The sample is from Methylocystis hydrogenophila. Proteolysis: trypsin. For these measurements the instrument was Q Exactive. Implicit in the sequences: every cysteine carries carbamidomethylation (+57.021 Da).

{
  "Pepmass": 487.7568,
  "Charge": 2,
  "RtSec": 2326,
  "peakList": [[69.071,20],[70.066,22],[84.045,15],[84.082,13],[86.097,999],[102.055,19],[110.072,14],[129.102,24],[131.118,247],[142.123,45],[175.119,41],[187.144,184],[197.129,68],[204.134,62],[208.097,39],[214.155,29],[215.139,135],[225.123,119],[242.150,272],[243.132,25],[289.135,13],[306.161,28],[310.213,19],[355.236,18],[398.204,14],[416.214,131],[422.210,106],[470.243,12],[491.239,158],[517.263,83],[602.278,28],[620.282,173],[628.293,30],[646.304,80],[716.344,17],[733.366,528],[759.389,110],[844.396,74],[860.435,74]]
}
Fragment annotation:
ion	m/z
y1 +R	175.119
y2 +M	306.161
y4 +GQ	491.239
y5 +E	620.282
y6 +L	733.366
b2 +LQ	242.150
b3 +L	355.236
y2-NH3	289.135
y5-H2O	602.278
y6-NH3	716.344
y7-NH3	844.396
y7-H2O++	422.210
b2-NH3	225.123
a2	214.155
internal-LE	243.132
immonium E-H2O	84.045
immonium L/I	86.097
immonium E	102.055
Assignment: LQLEGQMR, 99%
Mods: none
Molecular formula: C40H71N13O13S
Monoisotopic mass: 973.5015 Da
Intensity explained: 65%
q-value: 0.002
Neutral mass: 973.499 Da
Order not shown by the fragments: L1-Q2, G5-Q6
Apparently also in the isolation window: ITIETPDGK/2 at m/z 487.26, with y2 204.134, b2 215.139, y4 416.214, y5 517.263, y6 646.304, y7 759.389, y8 860.435